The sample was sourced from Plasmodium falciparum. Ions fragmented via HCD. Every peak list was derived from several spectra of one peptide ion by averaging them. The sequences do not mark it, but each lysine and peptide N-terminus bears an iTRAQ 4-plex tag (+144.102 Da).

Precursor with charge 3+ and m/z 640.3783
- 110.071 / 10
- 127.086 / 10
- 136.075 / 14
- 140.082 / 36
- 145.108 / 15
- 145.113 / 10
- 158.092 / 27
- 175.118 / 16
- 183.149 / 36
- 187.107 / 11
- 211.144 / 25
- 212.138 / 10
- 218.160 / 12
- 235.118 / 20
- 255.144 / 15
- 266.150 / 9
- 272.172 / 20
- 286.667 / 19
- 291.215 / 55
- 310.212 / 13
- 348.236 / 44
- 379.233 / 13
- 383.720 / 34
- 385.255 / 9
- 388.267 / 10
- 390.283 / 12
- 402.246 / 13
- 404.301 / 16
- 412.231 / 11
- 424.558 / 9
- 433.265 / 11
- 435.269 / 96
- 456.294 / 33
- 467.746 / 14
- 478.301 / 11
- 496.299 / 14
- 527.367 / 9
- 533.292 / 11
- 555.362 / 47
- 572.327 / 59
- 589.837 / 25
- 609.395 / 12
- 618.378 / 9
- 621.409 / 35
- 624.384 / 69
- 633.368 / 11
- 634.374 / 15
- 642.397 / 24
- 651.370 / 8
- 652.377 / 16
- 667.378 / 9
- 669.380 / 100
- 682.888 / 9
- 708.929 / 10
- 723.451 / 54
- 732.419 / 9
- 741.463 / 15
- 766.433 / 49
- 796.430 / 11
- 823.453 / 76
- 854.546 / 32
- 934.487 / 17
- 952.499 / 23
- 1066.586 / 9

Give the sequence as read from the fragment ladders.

The precursor at m/z 640.3783 with charge 3+ has a neutral mass of 1918.113 Da.

y-ion ladder, read starting at the C-terminus, from H2O plus a proton (19.018):
y1 291.215: +272.197 = K(+144.10)
y2 348.236: +57.021 = G
y3 435.269: +87.033 = S
y4 572.327: +137.058 = H
y5 669.380: +97.053 = P
y6 766.433: +97.053 = P
y7 823.453: +57.020 = G
y8 952.499: +129.046 = E
From the last y ion up to MH+: 966.62 = unidentified residues

Starting from a proton (1.007), the b series reads from the N-terminus:
b ion 456.294: +455.287 = unidentified residues
b ion 555.362: +99.068 = V
b ion 642.397: +87.035 = S
b ion 741.463: +99.066 = V
b ion 854.546: +113.083 = L/I

Given the precursor mass, the b ion at 854.546 and the y ion at 952.499 break bonds that are 113.08 apart: L/I

Putting the steps together: (455.287 Da)VSVLLEGPPHSGK. This is not a full sequence. Read L as L or I.

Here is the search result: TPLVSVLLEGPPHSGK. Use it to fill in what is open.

455.287 = [iTRAQ4plex]-TPL (calculated 455.287)
Total: 1918.113 Da calculated, 1918.113 Da from the precursor.

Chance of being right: 99%
Peak assignments:
mz,ion
291.215,y1
348.236,y2
435.269,y3
572.327,y4
286.667,y4 2+
669.380,y5
766.433,y6
383.720,y6 2+
823.453,y7
412.231,y7 2+
952.499,y8
533.292,y9 2+
589.837,y10 2+
682.888,y12 2+
732.419,y13 2+
456.294,b3
555.362,b4
642.397,b5
741.463,b6
854.546,b7
651.370,y5-H2O
934.487,y8-H2O
467.746,y8-H2O 2+
624.384,b5-H2O
723.451,b6-H2O
218.160,a1
527.367,a4
634.374,parent-H2O 3+
183.149,internal PL-CO
187.107,internal VS
211.144,internal PL
235.118,internal PH
310.212,internal PLV
609.395,internal PLVSVL
110.071,imm. H
145.108,tag ion